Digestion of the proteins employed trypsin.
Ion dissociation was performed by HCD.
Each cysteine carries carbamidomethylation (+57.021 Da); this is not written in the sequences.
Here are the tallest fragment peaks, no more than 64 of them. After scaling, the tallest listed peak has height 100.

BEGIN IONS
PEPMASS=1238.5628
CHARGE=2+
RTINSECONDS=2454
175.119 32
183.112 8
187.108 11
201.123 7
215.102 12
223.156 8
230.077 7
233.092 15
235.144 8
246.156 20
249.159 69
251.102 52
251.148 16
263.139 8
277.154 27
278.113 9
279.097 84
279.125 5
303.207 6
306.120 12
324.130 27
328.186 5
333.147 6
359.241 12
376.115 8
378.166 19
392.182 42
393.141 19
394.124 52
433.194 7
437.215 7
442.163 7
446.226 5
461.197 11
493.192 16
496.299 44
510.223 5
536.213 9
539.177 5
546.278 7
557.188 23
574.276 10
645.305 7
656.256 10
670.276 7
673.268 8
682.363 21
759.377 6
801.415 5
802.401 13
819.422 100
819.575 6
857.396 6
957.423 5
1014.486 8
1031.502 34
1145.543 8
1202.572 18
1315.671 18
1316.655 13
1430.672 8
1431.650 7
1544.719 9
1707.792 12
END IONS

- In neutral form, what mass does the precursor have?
  2475.111 Da, found by subtracting 1.00728 from the m/z and multiplying the difference by 2.

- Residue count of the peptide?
  Peptide length = 21 residues.

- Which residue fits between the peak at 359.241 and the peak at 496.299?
  The gap comes to 137.058. The residue that fits is histidine (H), residue mass 137.059.

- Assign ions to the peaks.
  175.12 [y1], 246.16 [y2], 359.24 [y3], 496.30 [y4], 682.36 [y6], 819.42 [y7], 1031.50 [y9], 1145.54 [y10], 1202.57 [y11], 1430.67 [y13], 1544.72 [y14], 1707.79 [y15], 277.15 [b2], 392.18 [b3], 670.28 [b5], 801.42 [y7-H2O], 802.40 [y7-NH3], 1014.49 [y9-NH3], 249.16 [a2], 187.11 [internal DV-CO], 215.10 [internal DV], 223.16 [internal HL-CO], 230.08 [internal ND], 235.14 [internal VY-CO], 251.10 [internal YD-CO], 251.15 [internal HL], 263.14 [internal VY], 278.11 [internal YN], 279.10 [internal YD], 306.12 [internal HGE-H2O], 324.13 [internal HGE], 378.17 [internal YDV], 393.14 [internal YND], 394.12 [internal DYD], 437.22 [internal GEHL], 442.16 [internal YDY], 493.19 [internal DYDV], 536.21 [internal PDHGE], 557.19 [internal YDYD], 673.27 [internal PDHGEH]

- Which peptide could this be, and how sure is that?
  IYDYDVYNDLGNPDHGEHLAR
Estimated confidence: very high, 99%
Other possibilities: none